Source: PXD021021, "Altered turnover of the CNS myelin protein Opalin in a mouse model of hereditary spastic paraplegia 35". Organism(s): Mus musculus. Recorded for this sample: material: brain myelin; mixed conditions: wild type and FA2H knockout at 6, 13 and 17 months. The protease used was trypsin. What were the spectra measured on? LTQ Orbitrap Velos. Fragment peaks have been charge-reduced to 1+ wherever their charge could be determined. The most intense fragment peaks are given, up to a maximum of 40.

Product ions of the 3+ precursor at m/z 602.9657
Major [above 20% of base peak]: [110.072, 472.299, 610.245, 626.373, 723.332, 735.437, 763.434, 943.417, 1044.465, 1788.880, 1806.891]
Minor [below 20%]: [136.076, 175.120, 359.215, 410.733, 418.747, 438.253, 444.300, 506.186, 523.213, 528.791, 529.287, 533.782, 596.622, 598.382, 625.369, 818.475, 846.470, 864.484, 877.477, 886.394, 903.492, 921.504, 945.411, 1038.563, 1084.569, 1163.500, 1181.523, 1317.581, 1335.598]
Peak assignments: 626.373 (b4), 110.072 (imm(H)), 943.417 (y7), 1044.465 (y8), 723.332 (y5), 610.245 (y4), 735.437 (a5), 763.434 (b5), 472.299 (b2), 1806.891 (precursor), 886.394 (y6), 864.484 (b6), 903.492 (b7-H2O), 921.504 (b7), 1084.569 (b8), 359.215 (b1), 136.076 (imm(Y)), 523.213 (y3), 175.120 (y1), 846.470 (b6-H2O), 506.186 (y3-NH3), 1317.581 (y11-H2O), 533.782 (b8-H2O++), 1181.523 (y9), 598.382 (a4), 1335.598 (y11), 444.300 (a2)
Assignment: [TMT6plex]-ELPGHTGYLSC[Propionamide]C[Propionamide]R (0.99)
Elemental formula: C74[13C]4H124N21[15N]O23S2
Monoisotopic mass: 1805.8756 Da
Mass error: -0.2 ppm
Cleavages seen: 10 of 12
Neutral mass: 1805.875 Da
Stretches of unproven order: P3-G4